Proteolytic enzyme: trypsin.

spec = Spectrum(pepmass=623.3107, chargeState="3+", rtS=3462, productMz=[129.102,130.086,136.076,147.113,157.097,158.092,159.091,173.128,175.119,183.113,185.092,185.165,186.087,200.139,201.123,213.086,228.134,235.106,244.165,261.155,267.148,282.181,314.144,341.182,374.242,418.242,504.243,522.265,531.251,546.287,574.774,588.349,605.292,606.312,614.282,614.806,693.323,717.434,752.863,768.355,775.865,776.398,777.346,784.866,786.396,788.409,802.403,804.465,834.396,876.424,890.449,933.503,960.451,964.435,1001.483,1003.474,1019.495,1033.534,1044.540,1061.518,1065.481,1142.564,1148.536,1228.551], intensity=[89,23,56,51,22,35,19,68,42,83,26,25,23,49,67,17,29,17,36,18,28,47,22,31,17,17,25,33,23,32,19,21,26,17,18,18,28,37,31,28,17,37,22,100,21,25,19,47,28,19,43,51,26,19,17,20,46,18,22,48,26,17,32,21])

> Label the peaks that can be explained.
129.102: y1-H2O; 130.086: y1-NH3; 136.076: immonium Y; 147.113: y1; 173.128: a2; 183.113: b2-H2O; 201.123: b2; 261.155: y2; 282.181: b3-H2O; 341.182: internal PDK; 374.242: y3; 504.243: internal PDKY; 546.287: y5; 605.292: internal PDKYT; 693.323: y6; 752.863: y14-CH4SO++; 775.865: y14-H2O++; 784.866: y14++; 786.396: b7-NH3; 802.403: y15-CH4SO++; 834.396: y15++; 964.435: y9; 1001.483: y10-CH4SO; 1065.481: y10; 1228.551: y11

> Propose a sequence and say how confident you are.
1. VTVPDKYTGDVM(+15.99)GDLNK (0.99)

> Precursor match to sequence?
The error is +3.7 ppm, given a calculated m/z of 623.3084.

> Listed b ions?
b2.